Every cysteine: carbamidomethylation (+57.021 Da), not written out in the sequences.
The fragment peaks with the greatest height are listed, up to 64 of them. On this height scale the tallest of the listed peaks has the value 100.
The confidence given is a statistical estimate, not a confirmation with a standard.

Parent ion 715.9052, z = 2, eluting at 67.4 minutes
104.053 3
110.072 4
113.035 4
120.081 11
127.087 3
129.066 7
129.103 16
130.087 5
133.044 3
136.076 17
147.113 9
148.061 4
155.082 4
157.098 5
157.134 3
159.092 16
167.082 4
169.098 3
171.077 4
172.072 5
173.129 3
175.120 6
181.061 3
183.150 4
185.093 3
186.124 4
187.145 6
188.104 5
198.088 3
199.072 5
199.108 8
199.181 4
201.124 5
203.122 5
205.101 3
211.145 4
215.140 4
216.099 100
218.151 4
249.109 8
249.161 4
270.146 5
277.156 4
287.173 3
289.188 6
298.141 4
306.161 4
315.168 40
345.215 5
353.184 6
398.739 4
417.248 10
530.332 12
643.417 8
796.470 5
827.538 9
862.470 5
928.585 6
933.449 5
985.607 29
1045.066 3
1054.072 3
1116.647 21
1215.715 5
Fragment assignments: y1 +K 147.113, y2 +A 218.151, y3 +A 289.188, y4 +Q 417.248, y5 +L 530.332, y6 +L 643.417, y8 +LA 827.538, y9 +T 928.585, y10 +G 985.607, y11 +M 1116.647, y12 +V 1215.715, b2 +TN 216.099, b3 +V 315.168, y1-H2O 129.103, y1-NH3 130.087, y2-NH3 201.124, b2-H2O 198.088, b2-NH3 199.072, b3-NH3 298.141, a2 188.104, a3 287.173, internal TL-CO 187.145, internal TL 215.140, imm M 104.053
Peptide call: TNVMGTLALLQAAK
ID confidence: 50%
Alternative assignments: TNVMGTIALLQAAK (confidence 50%)
The I/L forms fit the peaks equally well.

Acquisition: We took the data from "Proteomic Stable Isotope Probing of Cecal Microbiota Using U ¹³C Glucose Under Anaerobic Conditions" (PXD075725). Proteomic stable isotope probing was used to identify active members of mouse cecal microbiota that assimilate carbon from glucose. Cecal microbiota were incubated anaerobically in deoxygenated M9 medium with 100% U-13C glucose, and proteins were analysed by metaproteomics to measure 13C incorporation. Conditions of this sample: organism: mouse cecal microbiota; treatment: 100% U-13C glucose labelling; medium: deoxygenated M9 medium with 0.3 g/L sodium thioglycolate; setting: anaerobic incubation. Digest: trypsin. Data were collected with HCD fragmentation on Orbitrap Fusion Lumos.